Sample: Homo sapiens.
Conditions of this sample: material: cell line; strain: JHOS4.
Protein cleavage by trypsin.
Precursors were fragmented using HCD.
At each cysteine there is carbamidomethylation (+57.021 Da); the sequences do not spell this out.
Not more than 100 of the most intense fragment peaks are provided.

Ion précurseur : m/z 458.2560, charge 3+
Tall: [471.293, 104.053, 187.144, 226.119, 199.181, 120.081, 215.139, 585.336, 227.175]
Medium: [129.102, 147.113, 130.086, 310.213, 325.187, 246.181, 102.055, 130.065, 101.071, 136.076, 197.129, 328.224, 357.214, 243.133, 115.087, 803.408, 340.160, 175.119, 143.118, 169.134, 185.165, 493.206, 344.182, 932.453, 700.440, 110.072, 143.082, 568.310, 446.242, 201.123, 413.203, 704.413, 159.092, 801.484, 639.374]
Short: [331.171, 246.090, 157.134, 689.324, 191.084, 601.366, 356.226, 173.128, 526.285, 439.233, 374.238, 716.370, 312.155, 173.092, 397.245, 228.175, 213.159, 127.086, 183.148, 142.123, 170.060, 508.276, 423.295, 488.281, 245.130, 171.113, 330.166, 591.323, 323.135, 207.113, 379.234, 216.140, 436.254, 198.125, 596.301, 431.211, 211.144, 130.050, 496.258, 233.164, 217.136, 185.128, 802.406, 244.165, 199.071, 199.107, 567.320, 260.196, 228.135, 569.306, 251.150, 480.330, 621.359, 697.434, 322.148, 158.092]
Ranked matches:
* ILTLESMNPQVK - confident, 99%
Mods: none
Theoretical neutral mass: 1371.7432 Da
Matched intensity: 48%
Organism: Homo sapiens
Measured neutral mass: 1371.746 Da
Residues the ladder does not order: none
Peak identities: 147.11 [y1]; 246.18 [y2]; 374.24 [y3]; 471.29 [y4]; 585.34 [y5]; 716.37 [y6]; 803.41 [y7]; 932.45 [y8]; 227.18 [b2]; 328.22 [b3]; 129.10 [y1-H2O]; 130.09 [y1-NH3]; 357.21 [y3-NH3]; 568.31 [y5-NH3]; 310.21 [b3-H2O]; 423.30 [b4-H2O]; 639.37 [b6-H2O]; 199.18 [a2]; 312.16 [internal-LES-H2O]; 325.19 [internal-PQV]; 330.17 [internal-LES]; 340.16 [internal-NPQ]; 344.18 [internal-TLE]; 431.21 [internal-TLES]; 439.23 [internal-NPQV]; 101.07 [imm. Q]; 102.06 [imm. E]; 104.05 [imm. M]